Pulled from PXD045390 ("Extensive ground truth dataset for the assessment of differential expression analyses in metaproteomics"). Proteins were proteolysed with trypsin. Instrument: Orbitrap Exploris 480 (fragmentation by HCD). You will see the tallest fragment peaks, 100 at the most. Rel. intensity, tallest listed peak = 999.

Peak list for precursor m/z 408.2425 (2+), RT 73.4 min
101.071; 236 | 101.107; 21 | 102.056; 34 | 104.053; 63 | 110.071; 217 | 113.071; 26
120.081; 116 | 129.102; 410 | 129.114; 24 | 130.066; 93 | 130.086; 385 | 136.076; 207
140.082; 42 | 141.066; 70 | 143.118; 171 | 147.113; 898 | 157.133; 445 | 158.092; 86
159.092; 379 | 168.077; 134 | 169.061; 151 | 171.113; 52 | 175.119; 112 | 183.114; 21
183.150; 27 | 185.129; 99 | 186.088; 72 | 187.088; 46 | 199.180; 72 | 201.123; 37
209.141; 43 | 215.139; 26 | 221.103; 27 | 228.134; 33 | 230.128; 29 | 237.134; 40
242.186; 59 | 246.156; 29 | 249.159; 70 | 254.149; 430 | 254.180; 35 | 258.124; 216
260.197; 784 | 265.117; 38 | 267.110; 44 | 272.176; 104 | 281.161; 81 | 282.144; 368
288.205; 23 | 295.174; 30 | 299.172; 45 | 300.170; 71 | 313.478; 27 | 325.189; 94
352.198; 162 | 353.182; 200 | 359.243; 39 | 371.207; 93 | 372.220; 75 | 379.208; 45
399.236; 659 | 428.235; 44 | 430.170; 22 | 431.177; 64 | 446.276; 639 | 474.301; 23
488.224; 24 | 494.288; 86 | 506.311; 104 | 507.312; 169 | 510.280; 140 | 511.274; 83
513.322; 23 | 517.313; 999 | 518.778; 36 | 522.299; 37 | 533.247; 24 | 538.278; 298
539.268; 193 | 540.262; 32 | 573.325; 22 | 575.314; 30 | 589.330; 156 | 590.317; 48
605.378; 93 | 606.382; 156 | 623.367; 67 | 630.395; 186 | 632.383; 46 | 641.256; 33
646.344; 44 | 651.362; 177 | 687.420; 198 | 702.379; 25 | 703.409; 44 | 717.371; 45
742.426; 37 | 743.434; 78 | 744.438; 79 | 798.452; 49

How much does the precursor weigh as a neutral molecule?
It is 814.470 Da, since (m/z − 1.00728) × 2 gives that value.

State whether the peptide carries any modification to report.
No modifications to list.

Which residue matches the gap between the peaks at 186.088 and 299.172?
The separation is 113.084, consistent with leucine or isoleucine (L/I) at residue mass 113.084.

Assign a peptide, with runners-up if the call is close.
QGIAWLK, probability 99%

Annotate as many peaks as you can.
y4 (517.313) | y1 (147.113) | y2 (260.197) | prec-H2O++ (399.236) | y3 (446.276) | int(IA-CO) (157.133) | y1-H2O (129.102) | y1-NH3 (130.086) | W immonium (159.092) | b3-NH3 (282.144) | b5-H2O (538.278) | a1 (101.071) | int(AW) (258.124) | b4-NH3 (353.182) | y6 (687.420) | y5 (630.395) | b6-H2O (651.362) | int(GI-CO) (143.118) | b4-H2O (352.198) | b2-NH3 (169.061) | b2-H2O (168.077) | int(WL-CO) (272.176) | int(IA) (185.129) | int(IAW) (371.207) | a2 (158.092) | b3-H2O (281.161) | b2 (186.088) | int(WL) (300.170) | y2-H2O (242.186) | int(GI) (171.113) | b3 (299.172) | int(AW-CO) (230.128) | K immonium (101.107)

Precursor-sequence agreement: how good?
That is an error of +0.4 ppm, since the calculated m/z is 408.2423.